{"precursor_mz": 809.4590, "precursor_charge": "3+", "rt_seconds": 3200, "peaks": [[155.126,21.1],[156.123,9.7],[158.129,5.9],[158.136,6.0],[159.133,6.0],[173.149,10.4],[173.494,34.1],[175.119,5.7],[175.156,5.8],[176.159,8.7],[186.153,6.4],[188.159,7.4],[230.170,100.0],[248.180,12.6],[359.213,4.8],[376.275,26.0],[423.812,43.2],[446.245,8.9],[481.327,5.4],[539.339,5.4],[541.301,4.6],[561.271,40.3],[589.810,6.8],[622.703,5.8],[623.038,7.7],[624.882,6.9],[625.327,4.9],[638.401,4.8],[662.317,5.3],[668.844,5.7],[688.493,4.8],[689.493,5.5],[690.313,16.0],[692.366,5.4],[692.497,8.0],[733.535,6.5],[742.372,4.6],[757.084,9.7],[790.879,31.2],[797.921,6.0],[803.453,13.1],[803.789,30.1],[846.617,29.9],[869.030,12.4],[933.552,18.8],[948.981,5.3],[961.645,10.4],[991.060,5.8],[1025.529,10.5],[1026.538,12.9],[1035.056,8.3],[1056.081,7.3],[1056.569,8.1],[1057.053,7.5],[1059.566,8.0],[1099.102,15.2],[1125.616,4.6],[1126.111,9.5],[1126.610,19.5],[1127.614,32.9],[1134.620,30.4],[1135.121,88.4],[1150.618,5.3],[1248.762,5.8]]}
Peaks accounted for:
376.275,y1 +K[TMT6plex]
733.535,y2 +K[TMT6plex]
846.617,y3 +L
423.812,y3++
961.645,y4 +D
481.327,y4++
1248.762,y7 +ASE
624.882,y7++
869.030,y9++ +MK[TMT6plex]
933.552,y10++ +E
622.703,y10+++
991.060,y11++ +D
446.245,b2 +[TMT6plex]-SE
561.271,b3 +D
690.313,b4 +E
589.810,b6++ +MK[TMT6plex]
625.327,b7++ +A
668.844,b8++ +S
790.879,b10++ +ED
662.317,a4
803.453,parent-H2O+++
803.789,parent-NH3+++
230.170,tag ion
623.038,y10+++ M+1
Shortlist: {"[TMT6plex]-SEDEMK[TMT6plex]ASEDLK[TMT6plex]K[TMT6plex]": "firm"}
PTMs: a TMT 6/10/11-plex tag on the N-terminus, a TMT 6/10/11-plex tag on K6, a TMT 6/10/11-plex tag on K12 and a TMT 6/10/11-plex tag on K13
Molecular formula: C93[13C]16H184N20[15N]4O34S
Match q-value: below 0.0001
Neutral mass: 2425.355 Da
Order not shown by the fragments: S1-E2, M5-K6

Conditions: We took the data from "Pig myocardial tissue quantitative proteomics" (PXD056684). Organism: Sus scrofa domesticus. The peptides result from digestion with trypsin. Acquired on Orbitrap Fusion with HCD.